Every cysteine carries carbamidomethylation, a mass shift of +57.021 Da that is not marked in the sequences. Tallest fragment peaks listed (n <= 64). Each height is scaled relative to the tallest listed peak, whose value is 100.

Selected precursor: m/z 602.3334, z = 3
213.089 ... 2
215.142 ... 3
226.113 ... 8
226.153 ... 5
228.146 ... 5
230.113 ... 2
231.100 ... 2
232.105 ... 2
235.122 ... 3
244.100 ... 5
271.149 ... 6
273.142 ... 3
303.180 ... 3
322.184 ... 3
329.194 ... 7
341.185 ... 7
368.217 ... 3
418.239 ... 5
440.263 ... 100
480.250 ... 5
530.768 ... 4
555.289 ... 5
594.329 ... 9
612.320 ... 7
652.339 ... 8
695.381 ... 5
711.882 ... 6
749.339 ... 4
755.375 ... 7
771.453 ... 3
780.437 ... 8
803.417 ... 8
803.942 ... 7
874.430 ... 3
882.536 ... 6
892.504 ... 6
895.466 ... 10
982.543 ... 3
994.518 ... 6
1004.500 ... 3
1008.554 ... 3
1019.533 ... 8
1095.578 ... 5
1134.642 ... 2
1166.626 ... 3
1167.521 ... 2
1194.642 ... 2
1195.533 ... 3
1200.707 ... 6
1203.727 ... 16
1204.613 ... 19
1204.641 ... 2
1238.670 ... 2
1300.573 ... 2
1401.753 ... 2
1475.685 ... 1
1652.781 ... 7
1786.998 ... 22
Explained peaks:
- 228.146: y2-H2O
- 341.185: internal-DKP
- 440.263: y4
- 480.250: b5-H2O
- 555.289: y5
- 594.329: b6-NH3
- 652.339: y6
- 695.381: b7-NH3
- 780.437: y7
- 895.466: y8
- 994.518: y9
- 1008.554: b10-NH3
- 1194.642: y11
Best candidate: QAALNLTVVDKPDPPAR (0.90)
Modified residues: none
Molecular formula: C79H133N23O25
Precursor error: -3.3 ppm
Share of listed intensity explained: 42%
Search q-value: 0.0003
Observed mass: 1803.978 Da
Stretches of unproven order: Q1-L6, T7-V8, P14-R17

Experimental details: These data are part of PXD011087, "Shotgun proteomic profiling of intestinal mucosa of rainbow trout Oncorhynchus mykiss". Derived from Oncorhynchus mykiss. Sample details: material: posterior intestinal mucosa; treatment: mock exposure (sterile tryptic soya broth); time: 3 days post exposure; extract: FASP tryptic digest. Digestion enzyme: trypsin. Data acquired on TripleTOF 5600.